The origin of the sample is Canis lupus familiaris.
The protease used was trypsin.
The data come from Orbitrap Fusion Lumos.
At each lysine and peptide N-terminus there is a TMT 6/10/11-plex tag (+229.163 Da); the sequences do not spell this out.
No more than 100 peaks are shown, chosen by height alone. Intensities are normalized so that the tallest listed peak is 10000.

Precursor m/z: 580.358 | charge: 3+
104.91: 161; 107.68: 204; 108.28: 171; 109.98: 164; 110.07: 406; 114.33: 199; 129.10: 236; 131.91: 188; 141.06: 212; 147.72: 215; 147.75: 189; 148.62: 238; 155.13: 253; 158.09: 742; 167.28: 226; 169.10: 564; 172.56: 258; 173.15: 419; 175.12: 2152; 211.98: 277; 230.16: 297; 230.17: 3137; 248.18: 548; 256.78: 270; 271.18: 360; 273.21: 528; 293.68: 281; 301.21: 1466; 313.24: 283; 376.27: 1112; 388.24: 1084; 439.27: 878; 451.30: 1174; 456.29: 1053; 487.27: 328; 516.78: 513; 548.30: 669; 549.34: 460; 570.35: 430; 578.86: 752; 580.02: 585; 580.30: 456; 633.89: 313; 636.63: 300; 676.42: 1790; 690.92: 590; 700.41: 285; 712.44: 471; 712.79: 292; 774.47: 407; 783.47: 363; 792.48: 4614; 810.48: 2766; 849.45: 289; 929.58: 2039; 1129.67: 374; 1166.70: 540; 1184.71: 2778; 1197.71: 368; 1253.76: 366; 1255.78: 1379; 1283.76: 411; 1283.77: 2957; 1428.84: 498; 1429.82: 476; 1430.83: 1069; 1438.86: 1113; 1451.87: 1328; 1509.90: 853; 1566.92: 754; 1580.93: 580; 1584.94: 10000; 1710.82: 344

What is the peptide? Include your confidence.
{"ASPSKPASVPALR": "near certain"}

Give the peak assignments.
- y1-NH3, 158.09
- internal-PA, 169.10
- y1, 175.12
- tag ion, 230.17
- y2-NH3, 271.18
- a1, 273.21
- b1, 301.21
- b2, 388.24
- y4-NH3, 439.27
- y4, 456.29
- b7++, 549.34
- y11++, 676.42
- b10++, 690.92
- b12-NH3++, 774.47
- y8-H2O, 792.48
- y8, 810.48
- b5, 929.58
- b8-H2O, 1166.70
- b8, 1184.71
- a9, 1255.78
- b9, 1283.77
- y12, 1438.86
- b11, 1451.87